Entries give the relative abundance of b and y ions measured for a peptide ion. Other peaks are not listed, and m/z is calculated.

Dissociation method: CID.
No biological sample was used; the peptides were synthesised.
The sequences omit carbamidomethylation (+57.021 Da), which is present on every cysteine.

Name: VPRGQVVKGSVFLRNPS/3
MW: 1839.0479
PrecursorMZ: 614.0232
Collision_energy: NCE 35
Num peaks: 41
203.10 70 y2
269.66 20 b5 2+
293.67 10 y5 2+
317.15 20 y3
319.19 60 b6 2+
353.23 20 b3
367.20 20 y6 2+
368.73 20 b7 2+
410.25 20 b4
416.74 10 y7 2+
432.77 150 b8 2+
460.25 20 y8 2+
461.29 160 b9 2+
473.25 170 y4
488.76 30 y9 2+
504.80 260 b10 2+
538.31 150 b5
552.81 390 y10 2+
554.34 320 b11 2+
586.33 849 y5
602.35 160 y11 2+
627.87 100 b12 2+
637.38 350 b6
651.88 20 y12 2+
684.41 100 b13 2+
715.91 30 y13 2+
733.40 779 y6
736.45 999 b7
744.42 60 y14 2+
762.46 190 b14 2+
819.48 559 b15 2+
822.47 20 y15 2+
832.47 210 y7
864.54 160 b8
868.01 80 b16 2+
871.00 40 y16 2+
919.50 190 y8
921.56 30 b9
976.52 719 y9
1008.59 30 b10
1104.62 110 y10

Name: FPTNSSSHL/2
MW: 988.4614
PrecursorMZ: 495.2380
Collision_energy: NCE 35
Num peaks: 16
245.13 164 b2
269.16 41 y2
346.18 150 b3
356.19 137 y3
373.18 41 y7 2+
421.70 999 y8 2+
429.69 479 b8 2+
443.22 82 y4
460.22 41 b4
530.26 123 y5
547.25 14 b5
644.30 137 y6
721.32 27 b7
745.35 329 y7
842.40 96 y8
858.37 41 b8

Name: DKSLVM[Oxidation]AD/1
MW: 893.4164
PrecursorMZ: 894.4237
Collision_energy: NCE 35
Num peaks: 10
331.16 10 b3
352.12 80 y3
444.25 80 b4
451.19 110 y4
543.31 589 b5
564.27 80 y5
651.30 130 y6
690.35 280 b6
761.39 999 b7
779.40 390 y7

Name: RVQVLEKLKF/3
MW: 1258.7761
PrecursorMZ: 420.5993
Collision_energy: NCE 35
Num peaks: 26
166.09 500 y1
192.62 40 b3 2+
242.16 120 b4 2+
256.18 130 b2
268.18 60 y4 2+
294.18 70 y2
298.70 30 b5 2+
332.71 50 y5 2+
363.22 90 b6 2+
384.24 420 b3
389.25 200 y6 2+
407.27 170 y3
427.27 10 b7 2+
438.78 40 y7 2+
483.30 999 b4
502.81 10 y8 2+
535.36 180 y4
547.86 859 b9 2+
552.34 30 y9 2+
596.39 180 b5
664.40 410 y5
725.43 150 b6
777.49 110 y6
853.53 80 b7
876.56 20 y7
966.61 70 b8

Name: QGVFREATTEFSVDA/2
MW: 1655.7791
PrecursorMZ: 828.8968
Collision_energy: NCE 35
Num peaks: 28
285.16 20 b3
304.15 30 y3
391.18 50 y4
445.23 20 b8 2+
538.25 120 y5
560.28 110 b10 2+
588.33 30 b5
633.81 200 b11 2+
667.29 90 y6
677.33 230 b12 2+
717.37 410 b6
726.86 90 b13 2+
736.36 10 y13 2+
764.87 10 y14 2+
768.34 80 y7
784.37 999 b14 2+
788.40 160 b7
869.39 60 y8
889.45 160 b8
940.43 20 y9
990.50 160 b9
1069.47 20 y10
1119.54 290 b10
1225.57 30 y11
1266.61 240 b11
1353.64 60 b12
1372.64 40 y12
1452.71 20 b13

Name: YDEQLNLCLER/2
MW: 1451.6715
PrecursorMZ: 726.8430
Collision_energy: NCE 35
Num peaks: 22
279.10 90 b2
304.16 140 y2
408.14 110 b3
417.25 220 y3
459.25 20 y7 2+
523.28 10 y8 2+
536.20 160 b4
577.28 939 y4
587.80 150 y9 2+
645.31 20 y10 2+
649.28 330 b5
690.36 450 y5
763.33 130 b6
804.40 999 y6
876.41 240 b7
917.49 519 y7
1036.44 60 b8
1045.55 220 y8
1149.52 60 b9
1174.59 70 y9
1278.57 80 b10
1289.62 20 y10

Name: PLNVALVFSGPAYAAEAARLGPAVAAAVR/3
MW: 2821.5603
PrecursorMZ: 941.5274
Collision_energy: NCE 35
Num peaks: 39
325.19 30 b3
424.26 50 b4
487.30 20 y5
495.29 50 b5
540.84 10 y11 2+
576.35 10 y12 2+
608.38 120 b6
611.87 40 y13 2+
676.39 10 y14 2+
707.45 160 b7
711.91 20 y15 2+
747.43 50 y16 2+
754.46 40 y8
811.48 50 y9
828.96 40 y17 2+
854.51 120 b8
864.48 30 y18 2+
913.01 170 y19 2+
924.56 260 y10
985.03 639 y21 2+
998.57 30 b10
1006.55 10 b20 2+
1035.06 10 b21 2+
1058.57 999 y22 2+
1080.66 10 y11
1083.59 20 b22 2+
1095.62 20 b11
1108.10 549 y23 2+
1119.11 30 b23 2+
1151.70 10 y12
1164.64 130 y24 2+
1166.66 50 b12
1168.64 30 b24 2+
1200.16 390 y25 2+
1204.16 20 b25 2+
1249.70 50 y26 2+
1275.20 20 b27 2+
1306.72 50 y27 2+
1363.26 10 y28 2+

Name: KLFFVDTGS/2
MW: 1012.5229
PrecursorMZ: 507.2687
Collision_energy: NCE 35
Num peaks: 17
163.07 31 y2
242.19 42 b2
264.12 42 y3
375.71 52 b6 2+
379.15 510 y4
389.25 187 b3
426.24 52 b7 2+
454.75 73 b8 2+
478.21 177 y5
536.32 198 b4
625.28 198 y6
635.39 999 b5
750.42 125 b6
772.35 83 y7
851.47 125 b7
885.44 21 y8
908.49 177 b8

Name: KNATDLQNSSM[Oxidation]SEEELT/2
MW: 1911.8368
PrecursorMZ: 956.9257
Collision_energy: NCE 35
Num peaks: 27
415.23 20 b4
491.23 20 y4
530.26 80 b5
643.34 170 b6
707.31 20 y6
711.81 20 b13 2+
771.40 260 b7
776.33 50 b14 2+
840.85 410 b15 2+
854.34 30 y7
885.44 170 b8
897.40 999 b16 2+
941.38 50 y8
972.47 130 b9
1028.41 60 y9
1059.51 70 b10
1142.45 160 y10
1206.54 140 b11
1270.51 110 y11
1293.57 40 b12
1383.59 70 y12
1422.62 120 b13
1498.62 30 y13
1551.66 100 b14
1599.67 20 y14
1670.71 10 y15
1680.70 30 b15

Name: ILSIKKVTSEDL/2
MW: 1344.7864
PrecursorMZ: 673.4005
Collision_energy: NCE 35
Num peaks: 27
227.18 102 b2
247.13 51 y2
314.21 77 b3
342.24 26 b6 2+
376.17 51 y3
396.21 26 y7 2+
427.29 51 b4
442.30 102 b8 2+
460.26 154 y8 2+
463.20 77 y4
485.82 128 b9 2+
516.80 26 y9 2+
550.34 205 b10 2+
555.39 77 b5
560.32 999 y10 2+
564.25 128 y5
607.85 179 b11 2+
616.86 256 y11 2+
663.32 102 y6
683.48 77 b6
782.55 128 b7
791.41 128 y7
883.60 102 b8
919.51 179 y8
970.63 26 b9
1032.59 51 y9
1119.63 179 y10

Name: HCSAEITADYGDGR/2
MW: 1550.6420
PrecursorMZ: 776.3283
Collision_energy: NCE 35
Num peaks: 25
232.14 140 y2
298.10 330 b2
347.17 10 y3
385.13 40 b3
404.19 50 y4
456.17 40 b4
548.75 20 y10 2+
567.25 829 y5
585.21 200 b5
682.28 160 y6
698.29 300 b6
707.80 150 y13 2+
753.32 220 y7
799.34 50 b7
854.36 589 y8
870.38 80 b8
967.45 410 y9
985.40 539 b9
1096.49 190 y10
1148.47 70 b10
1167.53 270 y11
1205.49 20 b11
1254.56 999 y12
1320.52 390 b12
1414.59 260 y13

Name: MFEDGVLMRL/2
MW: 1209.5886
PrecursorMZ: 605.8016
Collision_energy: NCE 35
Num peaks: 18
279.12 140 b2
288.20 150 y2
402.23 10 y7 2+
408.16 80 b3
419.24 210 y3
466.75 10 y8 2+
523.19 140 b4
532.33 500 y4
540.28 999 y9 2+
580.21 50 b5
631.40 50 y5
679.28 200 b6
688.42 160 y6
792.36 90 b7
803.44 200 y7
923.40 90 b8
932.49 360 y8
1079.50 160 b9

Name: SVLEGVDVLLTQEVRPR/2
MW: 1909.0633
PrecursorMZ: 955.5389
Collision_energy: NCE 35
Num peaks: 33
272.17 30 y2
428.27 20 y3
429.23 20 b4
486.26 20 b5
499.79 40 y8 2+
527.34 140 y4
556.33 30 y9 2+
585.32 60 b6
605.87 999 y10 2+
656.38 40 y5
663.38 60 y11 2+
700.35 30 b7
712.91 30 y12 2+
741.43 589 y13 2+
784.44 40 y6
799.42 50 b8
805.95 60 y14 2+
819.96 40 b15 2+
862.49 100 y15 2+
868.48 190 b16 2+
885.49 80 y7
912.50 40 b9
998.57 100 y8
1025.59 10 b10
1111.66 100 y9
1126.64 20 b11
1210.73 130 y10
1325.75 50 y11
1383.74 30 b13
1481.84 20 y13
1610.89 10 y14
1638.91 120 b15
1735.96 30 b16